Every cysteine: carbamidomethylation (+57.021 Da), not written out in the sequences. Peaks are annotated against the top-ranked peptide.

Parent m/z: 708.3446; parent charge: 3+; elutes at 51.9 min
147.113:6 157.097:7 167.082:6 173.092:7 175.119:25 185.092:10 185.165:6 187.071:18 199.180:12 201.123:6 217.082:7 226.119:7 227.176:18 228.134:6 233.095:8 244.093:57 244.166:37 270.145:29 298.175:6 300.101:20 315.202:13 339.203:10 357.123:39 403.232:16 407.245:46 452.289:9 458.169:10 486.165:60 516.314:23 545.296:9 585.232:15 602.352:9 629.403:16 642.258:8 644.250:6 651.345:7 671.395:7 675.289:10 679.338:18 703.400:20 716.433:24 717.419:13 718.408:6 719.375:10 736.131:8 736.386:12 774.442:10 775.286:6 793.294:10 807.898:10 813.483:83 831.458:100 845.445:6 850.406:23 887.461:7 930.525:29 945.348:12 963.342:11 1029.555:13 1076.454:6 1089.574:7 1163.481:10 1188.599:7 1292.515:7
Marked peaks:
m/z 175.119: y(1) +R
m/z 403.232: y(3) +ID
m/z 516.314: y(4) +I
m/z 629.403: y(5) +L
m/z 315.202: y(5)++
m/z 716.433: y(6) +S
m/z 813.483: y(7) +P
m/z 407.245: y(7)++
m/z 1029.555: y(9) +SE
m/z 793.294: b(6)
m/z 644.250: b(5)-H2O
m/z 775.286: b(6)-H2O
m/z 1076.454: b(9)-H2O
m/z 1163.481: b(10)-H2O
m/z 1292.515: b(11)-H2O
m/z 233.095: a(2)
m/z 298.175: internal PSL
Proposed sequence: EMYTHMSTLSEPSLIIDR - 90%
Molecular formula: C91H147N23O31S2
Error: +2.1 ppm
Matched intensity: 29%
Bonds covered: 8 of 17
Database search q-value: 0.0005
From protein: 1,4-alpha-glucan branching enzyme (PSYICH_LOCUS12677, A0A9P0GJT3)
Protein's organism: Psylliodes chrysocephalus

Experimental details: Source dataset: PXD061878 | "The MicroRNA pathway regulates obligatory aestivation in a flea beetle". Source organism: Psylliodes chrysocephalus. Conditions of this sample: material: whole body, adult females (pool of 4). Digestion enzyme: trypsin. Tandem mass spectra were obtained on Q Exactive by means of HCD fragmentation.